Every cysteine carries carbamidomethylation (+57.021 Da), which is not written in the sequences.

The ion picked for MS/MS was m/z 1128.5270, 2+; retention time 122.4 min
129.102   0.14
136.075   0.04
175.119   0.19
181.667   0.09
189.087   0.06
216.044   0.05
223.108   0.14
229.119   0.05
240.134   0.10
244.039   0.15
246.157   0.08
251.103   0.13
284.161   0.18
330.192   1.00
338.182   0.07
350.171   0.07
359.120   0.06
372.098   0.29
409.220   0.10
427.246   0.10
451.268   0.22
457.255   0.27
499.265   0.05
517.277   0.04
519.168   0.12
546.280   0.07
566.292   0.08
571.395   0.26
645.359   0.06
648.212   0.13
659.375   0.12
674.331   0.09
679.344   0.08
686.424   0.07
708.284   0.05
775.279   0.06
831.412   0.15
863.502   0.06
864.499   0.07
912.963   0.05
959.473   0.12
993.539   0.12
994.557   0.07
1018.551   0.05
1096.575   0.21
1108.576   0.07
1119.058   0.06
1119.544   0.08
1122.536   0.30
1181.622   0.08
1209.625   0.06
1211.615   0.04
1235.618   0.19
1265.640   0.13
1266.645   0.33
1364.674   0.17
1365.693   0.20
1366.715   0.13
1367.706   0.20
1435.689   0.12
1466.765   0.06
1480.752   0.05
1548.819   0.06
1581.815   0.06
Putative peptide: SYVENDLAEIYQGEVHYAR (90%)
Calculated mass: 2255.0495 Da | Error: -4.4 ppm | Share of listed intensity explained: 24% | Cleavages seen: 13 of 18 | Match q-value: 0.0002 | From protein: Methionine synthase (metH, O33259) | Position in protein: 825-843 | Stretches of unproven order: S1-Y2, E4-D6, G13-V15
Annotation:
1122.536 y9
1235.618 y10
175.119 y1
1364.674 y11
831.412 y7
223.108 a2
251.103 b2
959.473 y8
1435.689 y12
409.220 y3
246.157 y2
546.280 y4
350.171 b3
359.120 int. END
708.284 b6
136.075 Imm-Y
Probably mixed in: STLEKDNTVGTDEALLDIYR, 2+, precursor 1127.07. Ions: b2 189.087, y2 338.182, y3 451.268, y4 566.292, y7 863.502, y11 1265.640

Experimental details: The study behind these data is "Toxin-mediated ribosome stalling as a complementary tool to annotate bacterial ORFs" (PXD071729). Origin (species): Mycobacterium tuberculosis H37Rv. The protein sample was treated with trypsin for digestion. These spectra were measured on Orbitrap Eclipse.